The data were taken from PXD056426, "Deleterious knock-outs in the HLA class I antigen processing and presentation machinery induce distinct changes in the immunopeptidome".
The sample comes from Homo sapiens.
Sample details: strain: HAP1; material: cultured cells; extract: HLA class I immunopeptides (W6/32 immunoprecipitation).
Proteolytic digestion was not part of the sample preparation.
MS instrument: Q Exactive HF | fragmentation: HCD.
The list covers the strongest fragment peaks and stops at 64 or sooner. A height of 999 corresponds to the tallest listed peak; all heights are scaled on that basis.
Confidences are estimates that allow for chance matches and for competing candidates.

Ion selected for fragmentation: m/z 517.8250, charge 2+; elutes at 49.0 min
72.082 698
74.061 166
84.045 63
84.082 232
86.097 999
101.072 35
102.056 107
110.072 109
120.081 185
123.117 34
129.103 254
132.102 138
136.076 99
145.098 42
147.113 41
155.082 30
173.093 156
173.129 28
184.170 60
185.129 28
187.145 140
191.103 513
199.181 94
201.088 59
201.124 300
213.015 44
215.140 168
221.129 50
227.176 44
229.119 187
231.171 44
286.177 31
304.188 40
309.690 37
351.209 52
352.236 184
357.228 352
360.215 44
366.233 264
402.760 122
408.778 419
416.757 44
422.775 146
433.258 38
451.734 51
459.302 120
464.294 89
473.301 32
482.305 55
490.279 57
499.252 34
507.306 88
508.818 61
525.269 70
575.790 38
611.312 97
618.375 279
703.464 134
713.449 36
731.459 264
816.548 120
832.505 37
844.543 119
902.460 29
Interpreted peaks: 74.061 [imm. T], 84.082 [imm. K-NH3], 86.097 [imm. L/I], 136.076 [imm. Y], 173.093 [y2-H2O], 187.145 [internal IT-CO], 191.103 [y2], 199.181 [internal II-CO], 215.140 [internal IT], 227.176 [internal II], 286.177 [y3-H2O], 304.188 [y3], 309.690 [b5²⁺], 357.228 [b6-H2O²⁺], 366.233 [b6²⁺], 422.775 [b7²⁺], 433.258 [b3], 464.294 [b8-H2O²⁺], 473.301 [b8²⁺], 490.279 [b4], 508.818 [p-H2O²⁺], 618.375 [b5], 703.464 [a6], 713.449 [b6-H2O], 731.459 [b6], 816.548 [a7], 844.543 [b7]
Best hit: RLYGKIITA, probability 99%
Modifications: none | Precursor error: +6.8 ppm | From protein: KIF-binding protein (KIFBP, Q96EK5)